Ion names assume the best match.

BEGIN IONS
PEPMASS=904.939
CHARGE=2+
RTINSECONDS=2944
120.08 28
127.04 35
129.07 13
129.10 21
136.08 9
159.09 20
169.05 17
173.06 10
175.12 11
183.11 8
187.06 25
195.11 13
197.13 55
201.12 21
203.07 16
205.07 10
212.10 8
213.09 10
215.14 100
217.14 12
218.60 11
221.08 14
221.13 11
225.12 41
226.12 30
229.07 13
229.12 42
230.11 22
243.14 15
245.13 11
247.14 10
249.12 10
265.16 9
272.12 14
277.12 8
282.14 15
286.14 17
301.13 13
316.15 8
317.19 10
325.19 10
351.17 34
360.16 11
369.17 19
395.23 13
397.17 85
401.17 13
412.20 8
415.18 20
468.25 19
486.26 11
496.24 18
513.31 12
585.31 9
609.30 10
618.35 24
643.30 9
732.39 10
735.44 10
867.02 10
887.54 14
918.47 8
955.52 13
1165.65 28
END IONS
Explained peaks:
221.08,y2 +DS
618.35,y6
732.39,y7 +N
918.47,y8 +W
243.14,b2 +EI
415.18,b4 +GD
203.07,y2-H2O
316.15,y3-H2O
225.12,b2-H2O
282.14,b3-H2O
397.17,b4-H2O
496.24,b5-H2O
215.14,a2
272.12,internal-GDV
286.14,internal-IGD
120.08,immonium F
159.09,immonium W
Assignment: EIGDVFTEWNKGVLDS
Probability correct: 0.90
Not ruled out: none
Molecular formula: C81H121N19O28
Monoisotopic mass: 1807.8628 Da
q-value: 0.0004

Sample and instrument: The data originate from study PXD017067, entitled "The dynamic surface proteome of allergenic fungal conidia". Experimental condition: organism: Alternaria alternata; material: resting conidia. Protease: trypsin. MS/MS acquired on Q Exactive.